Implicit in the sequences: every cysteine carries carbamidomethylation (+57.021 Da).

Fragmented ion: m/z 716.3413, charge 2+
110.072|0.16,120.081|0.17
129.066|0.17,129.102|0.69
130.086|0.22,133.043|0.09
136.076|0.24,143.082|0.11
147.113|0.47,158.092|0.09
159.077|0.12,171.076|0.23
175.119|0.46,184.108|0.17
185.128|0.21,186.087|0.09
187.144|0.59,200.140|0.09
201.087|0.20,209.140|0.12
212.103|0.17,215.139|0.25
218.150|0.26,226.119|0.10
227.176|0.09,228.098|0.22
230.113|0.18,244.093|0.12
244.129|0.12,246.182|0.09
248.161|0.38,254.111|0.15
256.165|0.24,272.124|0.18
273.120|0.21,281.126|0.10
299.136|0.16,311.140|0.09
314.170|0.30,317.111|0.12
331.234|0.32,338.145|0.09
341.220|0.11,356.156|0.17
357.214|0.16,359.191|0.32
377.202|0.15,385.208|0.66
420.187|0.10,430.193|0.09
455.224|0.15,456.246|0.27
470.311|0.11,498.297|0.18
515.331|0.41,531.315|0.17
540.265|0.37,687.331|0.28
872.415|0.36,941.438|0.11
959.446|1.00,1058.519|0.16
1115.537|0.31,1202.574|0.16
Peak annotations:
immonium F	120.081
b2	129.066
y1-18	129.102
y1-17	130.086
immonium Y	136.076
y1	147.113
b3-18	212.103
internal-SGV-18	226.119
b3	230.113
internal-SGV	244.129
y2	248.161
internal-SGQ	273.120
b4-18	299.136
b5-18	356.156
y3-18	359.191
y3	377.202
internal-SGQF	420.187
b6-18	455.224
y4	540.265
y5	687.331
y7	872.415
y8-18	941.438
y8	959.446
y9	1058.519
y10	1115.537
y11	1202.574
Proposed sequence: AGTSGVSGQFYETK (confidence 0.99)
Bonds covered: 11 of 13
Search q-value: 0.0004
Source protein: SFRICE_012784 (SFRICE_012784, A0A2H1V5N1)
Location: 301-314
Organism: Spodoptera frugiperda
Residues whose order the peaks leave open: A1-G2, G8-Q9

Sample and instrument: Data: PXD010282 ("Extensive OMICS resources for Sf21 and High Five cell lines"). The study covers Spodoptera frugiperda and Trichoplusia ni. Conditions of this sample: strain: Sf21; material: cells; extract: tryptic peptides, high pH reversed-phase prefractionated; method: MaxQuant Andromeda peak list, HCD FTMS. The enzyme used for digestion was trypsin. Where isotope peaks gave a fragment's charge, it was converted to its singly charged m/z.